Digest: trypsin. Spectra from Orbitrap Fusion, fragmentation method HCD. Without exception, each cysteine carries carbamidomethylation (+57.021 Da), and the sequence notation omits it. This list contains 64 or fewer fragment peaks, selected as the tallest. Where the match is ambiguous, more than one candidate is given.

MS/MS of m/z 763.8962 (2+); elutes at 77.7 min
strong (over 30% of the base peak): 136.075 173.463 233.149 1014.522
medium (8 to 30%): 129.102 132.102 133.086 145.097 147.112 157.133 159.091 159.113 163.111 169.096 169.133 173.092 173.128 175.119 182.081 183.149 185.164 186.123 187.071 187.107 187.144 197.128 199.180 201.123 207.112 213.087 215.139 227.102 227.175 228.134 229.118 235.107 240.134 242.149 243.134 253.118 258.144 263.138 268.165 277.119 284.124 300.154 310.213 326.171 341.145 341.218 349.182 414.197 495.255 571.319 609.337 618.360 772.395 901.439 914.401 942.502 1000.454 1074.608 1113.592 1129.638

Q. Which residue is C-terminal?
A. Arginine (R).

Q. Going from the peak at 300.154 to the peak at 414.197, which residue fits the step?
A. With a residue mass of 114.043, asparagine (N) matches the gap of 114.043.

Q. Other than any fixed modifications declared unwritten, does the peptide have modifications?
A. No modifications to list.

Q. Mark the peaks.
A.
175.12	y_1 +R
349.18	y_3 +SS
609.34	y_5 +FI
772.40	y_6 +Y
901.44	y_7 +E
1014.52	y_8 +L
1113.59	y_9 +V
187.07	b_2 +EG
300.15	b_3 +L
414.20	b_4 +N
495.26	b_5-H2O
136.08	imm(Y)

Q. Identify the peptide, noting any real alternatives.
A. EGLNVLEYFISSR
Confidence in the match: near certain, 99%

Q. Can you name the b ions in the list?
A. b2, b3 and b4.

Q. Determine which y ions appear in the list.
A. y1, y3, y5, y6, y7, y8 and y9.